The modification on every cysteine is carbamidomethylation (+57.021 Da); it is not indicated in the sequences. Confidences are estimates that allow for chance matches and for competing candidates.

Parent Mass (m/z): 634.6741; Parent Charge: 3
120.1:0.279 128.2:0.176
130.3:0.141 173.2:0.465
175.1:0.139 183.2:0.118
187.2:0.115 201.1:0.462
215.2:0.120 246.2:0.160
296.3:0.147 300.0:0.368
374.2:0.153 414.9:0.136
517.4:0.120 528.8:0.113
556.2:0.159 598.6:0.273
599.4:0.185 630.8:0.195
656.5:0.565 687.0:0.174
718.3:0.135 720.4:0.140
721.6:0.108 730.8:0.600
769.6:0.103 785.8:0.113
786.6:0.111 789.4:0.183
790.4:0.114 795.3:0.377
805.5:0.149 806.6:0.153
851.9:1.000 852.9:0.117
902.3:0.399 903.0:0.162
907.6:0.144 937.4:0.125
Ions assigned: 120.1 is Imm-F, 173.2 is a2, 183.2 is b2-H2O, 201.1 is b2, 246.2 is y2, 517.4 is y4, 556.2 is y5-H2O, 630.8 is y12++, 687.0 is y13++, 718.3 is y7, 730.8 is y14++, 795.3 is y15++, 805.5 is y8, 851.9 is y16++, 902.3 is y17++
Best match: VTLESLGFHISGSGDRVK [firm]
PTMs: none
Mass error: -0.1 ppm
Backbone bonds with an ion: 10 of 17
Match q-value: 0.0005
Residues the ladder does not order: G7-I10, G12-G14, D15-R16, V17-K18

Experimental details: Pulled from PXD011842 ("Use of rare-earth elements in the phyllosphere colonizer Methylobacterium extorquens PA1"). The analysed material came from Methylorubrum extorquens PA1. The sample: strain: PA1; material: bacterial cells. Enzymatic digestion was performed using trypsin. Which instrument and fragmentation? Orbitrap Fusion and HCD. Fragment m/z values are accurate only to about 0.5.